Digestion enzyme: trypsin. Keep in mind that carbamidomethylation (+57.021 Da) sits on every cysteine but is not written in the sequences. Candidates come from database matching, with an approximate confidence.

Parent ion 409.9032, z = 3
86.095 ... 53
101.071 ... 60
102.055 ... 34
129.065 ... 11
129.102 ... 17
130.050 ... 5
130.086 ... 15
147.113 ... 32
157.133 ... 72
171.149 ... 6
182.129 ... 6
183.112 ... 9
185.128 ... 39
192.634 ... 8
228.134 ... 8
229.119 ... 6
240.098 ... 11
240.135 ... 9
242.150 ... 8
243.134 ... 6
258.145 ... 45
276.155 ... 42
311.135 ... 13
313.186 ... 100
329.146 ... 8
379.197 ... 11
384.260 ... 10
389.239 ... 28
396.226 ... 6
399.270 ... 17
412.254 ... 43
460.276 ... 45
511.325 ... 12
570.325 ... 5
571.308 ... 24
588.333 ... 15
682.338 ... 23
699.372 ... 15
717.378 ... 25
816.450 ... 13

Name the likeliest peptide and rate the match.
ALQVVEQAIEK
Match confidence: 99%

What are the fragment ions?
86.10 (L/I immonium), 101.07 (Q immonium), 102.06 (E immonium), 129.10 (y1-H2O), 130.09 (y1-NH3), 147.11 (y1), 157.13 (a2), 185.13 (b2), 228.13 (QV internal), 229.12 (VE internal), 242.15 (LQ internal), 243.13 (IE internal), 258.15 (y2-H2O), 276.16 (y2), 311.14 (EQA-H2O internal), 313.19 (b3), 329.15 (EQA internal), 384.26 (a4), 389.24 (y3), 412.25 (b4), 460.28 (y4), 511.33 (b5), 570.33 (y5-H2O), 571.31 (y5-NH3), 588.33 (y5), 699.37 (y6-H2O), 717.38 (y6), 816.45 (y7)

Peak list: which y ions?
y1, y2, y3, y4, y5, y6 and y7.

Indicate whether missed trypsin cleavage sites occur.
No, none.

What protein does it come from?
NADP-dependent oxidoreductase domain-containing protein (SMACR_09251, A0A8S8ZJJ8), residues 286 to 296.